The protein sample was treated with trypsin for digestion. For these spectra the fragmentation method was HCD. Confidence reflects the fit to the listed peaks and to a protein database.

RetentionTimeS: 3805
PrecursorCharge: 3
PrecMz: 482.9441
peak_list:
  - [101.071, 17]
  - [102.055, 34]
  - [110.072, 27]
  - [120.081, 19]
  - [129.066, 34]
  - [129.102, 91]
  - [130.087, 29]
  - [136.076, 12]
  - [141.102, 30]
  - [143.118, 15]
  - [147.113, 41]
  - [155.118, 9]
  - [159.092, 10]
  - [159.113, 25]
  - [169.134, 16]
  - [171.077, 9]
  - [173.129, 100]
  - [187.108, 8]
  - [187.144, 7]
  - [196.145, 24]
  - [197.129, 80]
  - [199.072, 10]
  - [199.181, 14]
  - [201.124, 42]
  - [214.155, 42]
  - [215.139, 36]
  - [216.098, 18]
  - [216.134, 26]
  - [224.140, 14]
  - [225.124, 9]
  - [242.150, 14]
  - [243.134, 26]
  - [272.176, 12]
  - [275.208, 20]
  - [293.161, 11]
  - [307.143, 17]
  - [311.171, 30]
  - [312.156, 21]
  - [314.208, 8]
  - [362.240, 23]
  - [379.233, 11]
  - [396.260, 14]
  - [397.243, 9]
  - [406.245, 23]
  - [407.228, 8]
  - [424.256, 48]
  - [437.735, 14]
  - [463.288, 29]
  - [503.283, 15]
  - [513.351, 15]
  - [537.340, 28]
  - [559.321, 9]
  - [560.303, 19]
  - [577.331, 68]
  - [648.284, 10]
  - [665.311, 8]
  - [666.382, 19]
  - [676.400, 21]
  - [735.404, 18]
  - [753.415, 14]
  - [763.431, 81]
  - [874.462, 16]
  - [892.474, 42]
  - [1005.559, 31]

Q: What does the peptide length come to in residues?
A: It has 13 residues.

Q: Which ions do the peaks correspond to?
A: y1 = 147.113, y2 = 275.208, y3 = 362.240, y4 = 463.288, y5 = 577.331, y6 = 676.400, y7 = 763.431, y8 = 892.474, y9 = 1005.559, y9 2+ = 503.283, b2 = 242.150, y1-H2O = 129.102, y1-NH3 = 130.087, y5-H2O = 559.321, y5-NH3 = 560.303, y8-H2O = 874.462, y8-H2O 2+ = 437.735, b2-H2O = 224.140, b2-NH3 = 225.124, b3-H2O = 311.171, b3-NH3 = 312.156, b4-H2O = 424.256, b5-H2O = 537.340, b6-H2O = 666.382, b7-H2O = 753.415, a1 = 101.071, a2 = 214.155, internal SV-CO = 159.113, internal IS-CO = 173.129, internal SV = 187.108, internal IS = 201.124, internal LE-CO = 215.139, internal NT = 216.098, internal SK = 216.134, internal LE = 243.134, internal ISI = 314.208, imm. E = 102.055

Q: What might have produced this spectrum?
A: QISILESVNTSKK
Estimated probability: 0.99

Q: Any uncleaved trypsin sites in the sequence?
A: 1; cleavage was missed after K12.